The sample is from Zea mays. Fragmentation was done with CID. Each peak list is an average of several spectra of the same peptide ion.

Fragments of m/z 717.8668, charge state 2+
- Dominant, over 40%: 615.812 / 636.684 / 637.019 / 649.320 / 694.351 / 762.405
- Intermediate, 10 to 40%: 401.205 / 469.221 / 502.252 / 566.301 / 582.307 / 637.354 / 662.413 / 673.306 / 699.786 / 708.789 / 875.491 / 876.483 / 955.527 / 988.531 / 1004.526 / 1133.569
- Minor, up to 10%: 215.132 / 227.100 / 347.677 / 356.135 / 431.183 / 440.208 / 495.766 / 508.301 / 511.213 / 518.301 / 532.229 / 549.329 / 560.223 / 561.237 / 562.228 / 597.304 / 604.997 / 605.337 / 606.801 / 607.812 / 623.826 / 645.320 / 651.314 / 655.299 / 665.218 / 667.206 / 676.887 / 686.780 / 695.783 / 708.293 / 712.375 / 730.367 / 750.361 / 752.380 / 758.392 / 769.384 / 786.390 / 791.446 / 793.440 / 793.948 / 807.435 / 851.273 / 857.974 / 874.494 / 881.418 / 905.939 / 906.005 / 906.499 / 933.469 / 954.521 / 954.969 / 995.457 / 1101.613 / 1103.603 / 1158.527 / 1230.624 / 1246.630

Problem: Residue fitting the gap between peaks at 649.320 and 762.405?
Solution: The distance between the peaks is 113.085, which fits the residue mass of leucine or isoleucine (L/I), 113.084.

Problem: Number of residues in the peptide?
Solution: Residues: 12.

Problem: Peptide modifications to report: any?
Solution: The answer is no.

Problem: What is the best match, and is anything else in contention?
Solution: GFPEELIFTPER, firm

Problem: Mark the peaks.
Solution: 356.135 is PEE internal, 401.205 is y3, 431.183 is b4, 469.221 is PEEL internal, 502.252 is y4, 532.229 is a5, 560.223 is b5, 582.307 is PEELI internal, 606.801 is y10-H2O++, 615.812 is y10++, 645.320 is a6, 649.320 is y5, 655.299 is b6-H2O, 673.306 is b6, 758.392 is a7, 762.405 is y6, 786.390 is b7, 875.491 is y7, 876.483 is y7 M+1, 933.469 is b8, 1004.526 is y8, 1133.569 is y9, 1230.624 is y10